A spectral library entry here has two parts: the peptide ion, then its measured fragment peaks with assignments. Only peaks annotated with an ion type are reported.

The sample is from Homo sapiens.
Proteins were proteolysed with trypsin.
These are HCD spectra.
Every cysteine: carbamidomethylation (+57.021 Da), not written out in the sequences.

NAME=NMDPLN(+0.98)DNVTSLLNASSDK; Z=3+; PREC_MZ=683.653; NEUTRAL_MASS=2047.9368
#m/z|intensity|Ion
129.102|59|y1-H2O
147.113|45|y1
173.129|25|int(VT-CO)
201.123|42|int(VT)
218.095|40|a2
228.134|32|int(LN)
246.090|71|b2
326.171|37|int(DPL)
349.171|20|y3
361.117|38|b3
436.204|44|y4
441.197|44|int(DPLN(+0.98))
507.240|33|y5
555.239|15|int(PLN(+0.98)DN)
621.283|58|y6
654.306|23|int(PLN(+0.98)DNV)
686.282|23|b6
734.368|69|y7
801.311|20|b7
847.449|40|y8
915.353|41|b8
934.481|74|y9
1014.420|25|b9
1035.531|100|y10
Match probability: 95%